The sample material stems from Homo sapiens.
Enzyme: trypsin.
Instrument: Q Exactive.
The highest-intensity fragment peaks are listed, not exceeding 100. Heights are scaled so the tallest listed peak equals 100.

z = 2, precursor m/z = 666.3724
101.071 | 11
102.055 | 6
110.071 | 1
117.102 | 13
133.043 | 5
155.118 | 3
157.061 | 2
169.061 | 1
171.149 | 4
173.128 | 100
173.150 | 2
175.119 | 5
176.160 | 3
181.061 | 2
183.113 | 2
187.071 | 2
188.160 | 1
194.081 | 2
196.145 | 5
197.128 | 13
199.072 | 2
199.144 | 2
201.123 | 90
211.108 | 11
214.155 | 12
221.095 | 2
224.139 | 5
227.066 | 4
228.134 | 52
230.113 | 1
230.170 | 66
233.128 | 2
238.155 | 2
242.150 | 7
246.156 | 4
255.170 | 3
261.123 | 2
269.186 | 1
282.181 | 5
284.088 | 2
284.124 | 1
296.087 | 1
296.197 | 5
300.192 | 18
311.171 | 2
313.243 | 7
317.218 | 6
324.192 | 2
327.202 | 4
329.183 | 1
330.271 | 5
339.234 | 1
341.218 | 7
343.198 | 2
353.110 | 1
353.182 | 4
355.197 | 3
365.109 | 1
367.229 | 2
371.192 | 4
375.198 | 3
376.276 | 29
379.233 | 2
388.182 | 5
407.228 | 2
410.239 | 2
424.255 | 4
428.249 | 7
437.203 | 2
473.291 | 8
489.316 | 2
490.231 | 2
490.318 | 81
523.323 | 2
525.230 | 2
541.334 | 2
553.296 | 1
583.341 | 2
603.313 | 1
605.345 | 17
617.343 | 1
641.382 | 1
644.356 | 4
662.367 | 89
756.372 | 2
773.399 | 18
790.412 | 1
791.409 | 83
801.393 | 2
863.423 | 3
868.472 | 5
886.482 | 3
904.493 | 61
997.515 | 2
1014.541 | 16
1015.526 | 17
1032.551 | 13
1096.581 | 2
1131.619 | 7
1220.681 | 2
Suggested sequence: TVVQLEGDNK(tmt) (prob. 0.99)
Modifications: a TMT 6/10/11-plex tag on K10
Share of listed intensity explained: 82%
Cleavages seen: 8 of 9
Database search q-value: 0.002
Order taken from the database: T1-V2
Peaks accounted for:
a2 173.128
b2 201.123
y4 662.367
y5 791.409
y2 490.318
whole tag 230.170
y6 904.493
int VQ 228.134
y1 376.276
b3 300.192
y5-H2O 773.399
y7-NH3 1015.526
y3 605.345
y7-H2O 1014.541
y7 1032.551
int QL-CO 214.155
imm. Q 101.071
y2-NH3 473.291
int QL 242.150
y8 1131.619
int VQL 341.218
b4 428.249
imm. E 102.055
b3-H2O 282.181
int QLE 371.192
y4-H2O 644.356
int QLE-H2O 353.182
int VVQ 327.202
int VV-CO 171.149
y6-H2O 886.482
b4-H2O 410.239
b2-H2O 183.113
b5 541.334
int VV 199.144
b5-H2O 523.323
int EG 187.071
int EG-H2O 169.061